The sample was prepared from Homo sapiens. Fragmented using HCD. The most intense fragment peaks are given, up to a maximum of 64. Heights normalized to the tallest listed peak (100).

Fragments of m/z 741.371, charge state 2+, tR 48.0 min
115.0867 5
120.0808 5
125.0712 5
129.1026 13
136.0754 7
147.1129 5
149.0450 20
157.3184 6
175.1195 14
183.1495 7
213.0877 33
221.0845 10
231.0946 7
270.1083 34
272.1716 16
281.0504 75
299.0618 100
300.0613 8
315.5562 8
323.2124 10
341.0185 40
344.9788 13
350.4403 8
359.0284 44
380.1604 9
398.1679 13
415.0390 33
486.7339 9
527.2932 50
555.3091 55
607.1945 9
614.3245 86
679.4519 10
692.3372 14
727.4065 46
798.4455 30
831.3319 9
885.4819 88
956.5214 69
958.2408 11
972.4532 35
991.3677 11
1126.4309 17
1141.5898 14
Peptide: AGPDGQASAISPASPR
Posterior probability: 0.99
Modifications: none
Molecular formula: C61H100N20O23
Calculated monoisotopic mass: 1480.7270 Da
Intensity explained: 42%
From protein: Break repair meiotic recombinase recruitment factor 1 (BRME1, Q0VDD7)
Location: 357-372
Organism: Homo sapiens
Neutral mass: 1480.727 Da
Residues whose order the peaks leave open: A1-D4, P12-S14
Marked peaks: 175.1195 [y1+ +R] | 272.1716 [y2+ +P] | 527.2932 [y5+ +PAS] | 614.3245 [y6+ +S] | 727.4065 [y7+ +I] | 798.4455 [y8+ +A] | 885.4819 [y9+ +S] | 956.5214 [y10+ +A] | 1141.5898 [y12+ +GQ] | 398.1679 [b5+] | 380.1604 [b5-H2O+] | 270.1083 [internal GPD]